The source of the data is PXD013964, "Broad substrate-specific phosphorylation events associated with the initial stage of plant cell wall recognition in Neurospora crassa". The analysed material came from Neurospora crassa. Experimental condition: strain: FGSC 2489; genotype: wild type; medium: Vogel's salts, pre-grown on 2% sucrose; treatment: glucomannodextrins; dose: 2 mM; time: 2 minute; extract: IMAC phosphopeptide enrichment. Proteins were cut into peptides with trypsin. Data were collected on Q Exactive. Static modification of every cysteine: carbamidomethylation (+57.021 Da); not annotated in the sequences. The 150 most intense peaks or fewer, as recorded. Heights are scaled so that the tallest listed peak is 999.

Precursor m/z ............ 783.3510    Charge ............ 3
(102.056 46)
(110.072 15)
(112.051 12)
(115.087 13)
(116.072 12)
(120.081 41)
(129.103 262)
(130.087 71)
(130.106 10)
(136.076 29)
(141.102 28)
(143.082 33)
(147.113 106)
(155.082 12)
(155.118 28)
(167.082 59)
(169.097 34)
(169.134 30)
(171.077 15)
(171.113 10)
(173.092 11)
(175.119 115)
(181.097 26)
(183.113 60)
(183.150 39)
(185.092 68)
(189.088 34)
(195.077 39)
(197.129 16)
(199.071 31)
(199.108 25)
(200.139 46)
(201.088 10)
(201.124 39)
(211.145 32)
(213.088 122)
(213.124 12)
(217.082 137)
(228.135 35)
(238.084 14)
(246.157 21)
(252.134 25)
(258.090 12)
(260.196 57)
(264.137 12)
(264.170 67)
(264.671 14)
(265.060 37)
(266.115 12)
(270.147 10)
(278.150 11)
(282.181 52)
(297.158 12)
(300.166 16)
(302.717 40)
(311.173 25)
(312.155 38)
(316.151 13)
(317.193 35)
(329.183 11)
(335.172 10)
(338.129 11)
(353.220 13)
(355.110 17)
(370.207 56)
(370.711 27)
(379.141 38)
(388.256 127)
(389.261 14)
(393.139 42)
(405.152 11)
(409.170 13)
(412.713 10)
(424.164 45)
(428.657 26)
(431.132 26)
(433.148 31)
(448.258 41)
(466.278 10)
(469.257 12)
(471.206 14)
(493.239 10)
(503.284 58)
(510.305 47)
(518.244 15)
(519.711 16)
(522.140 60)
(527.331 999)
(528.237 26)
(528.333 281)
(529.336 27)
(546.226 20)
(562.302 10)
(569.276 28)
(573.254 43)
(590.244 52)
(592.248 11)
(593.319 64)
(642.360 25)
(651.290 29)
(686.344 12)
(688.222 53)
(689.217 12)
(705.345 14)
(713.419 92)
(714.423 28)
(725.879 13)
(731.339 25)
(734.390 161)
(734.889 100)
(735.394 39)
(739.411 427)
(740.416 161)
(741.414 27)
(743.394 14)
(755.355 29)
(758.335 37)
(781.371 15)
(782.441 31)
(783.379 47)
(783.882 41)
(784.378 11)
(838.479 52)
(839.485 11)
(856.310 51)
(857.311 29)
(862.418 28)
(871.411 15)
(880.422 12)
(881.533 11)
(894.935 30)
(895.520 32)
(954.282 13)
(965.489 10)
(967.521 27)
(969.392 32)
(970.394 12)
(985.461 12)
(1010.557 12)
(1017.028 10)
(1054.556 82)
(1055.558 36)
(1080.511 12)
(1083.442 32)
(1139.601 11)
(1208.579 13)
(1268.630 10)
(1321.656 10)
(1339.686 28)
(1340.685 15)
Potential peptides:
1) GGIPS[+79.9663]PCPS[+79.9663]PAISEVPDPLAAR | probable
Calculated monoisotopic mass: 2347.0321 Da
Matched intensity: 44%
Cleavages seen: 10 of 21
Taxon: Neurospora crassa
Precursor neutral mass: 2347.031 Da
Interpreted peaks: [(527.331, "y5"), (739.411, "y7"), (528.333, "y5 M+1"), (740.416, "y7 M+1"), (175.119, "y1"), (1054.556, "y10"), (264.170, "y5^2+"), (522.140, "PS[+79.9663]PC internal"), (370.207, "y7^2+"), (838.479, "y8"), (282.181, "PAI internal"), (510.305, "y5-17"), (200.139, "a3"), (102.056, "immonium E"), (312.155, "VPD internal"), (1055.558, "y10 M+1"), (317.193, "y3"), (228.135, "b3"), (1083.442, "b11-98"), (433.148, "PS[+79.9663]PA internal"), (651.290, "b7-98"), (529.336, "y5 M+2"), (370.711, "y7^2+ M+1"), (741.414, "y7 M+2"), (967.521, "y9"), (642.360, "y6"), (246.157, "y2"), (300.166, "y3-17"), (871.411, "y16-18^2+"), (264.671, "y5^2+ M+1"), (316.151, "SEV internal"), (353.220, "PLAA internal"), (839.485, "y8 M+1")]